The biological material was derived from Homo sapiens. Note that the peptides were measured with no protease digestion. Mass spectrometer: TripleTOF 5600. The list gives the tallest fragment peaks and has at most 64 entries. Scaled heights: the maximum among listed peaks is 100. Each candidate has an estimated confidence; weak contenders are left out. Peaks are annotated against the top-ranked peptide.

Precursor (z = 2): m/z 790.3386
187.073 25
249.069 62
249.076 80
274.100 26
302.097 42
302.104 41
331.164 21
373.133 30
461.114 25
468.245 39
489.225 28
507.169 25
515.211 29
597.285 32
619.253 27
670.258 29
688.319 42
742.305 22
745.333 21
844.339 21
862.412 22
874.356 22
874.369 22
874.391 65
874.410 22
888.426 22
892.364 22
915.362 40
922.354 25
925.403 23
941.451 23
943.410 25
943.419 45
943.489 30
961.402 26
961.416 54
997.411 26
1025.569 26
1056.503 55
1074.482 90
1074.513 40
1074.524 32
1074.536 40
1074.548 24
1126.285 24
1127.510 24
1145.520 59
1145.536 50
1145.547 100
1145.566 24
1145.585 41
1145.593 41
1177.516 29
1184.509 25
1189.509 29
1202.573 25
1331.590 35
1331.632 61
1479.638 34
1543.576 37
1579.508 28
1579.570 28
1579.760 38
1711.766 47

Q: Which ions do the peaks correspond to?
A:
y2+ 249.069
int(GED) 302.097
int(AGED) 373.133
b4-H2O+ 468.245
y6+ 619.253
b6+ 688.319
y8-H2O+ 874.356
b7+ 874.391
y8+ 892.364
b8-H2O+ 943.419
b8+ 961.416
b9-H2O+ 1056.503
b9+ 1074.513
b10+ 1145.547
y11-H2O+ 1189.509
b11+ 1202.573
b12+ 1331.632

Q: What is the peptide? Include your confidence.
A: KDELSDWSLAGEDD (0.99)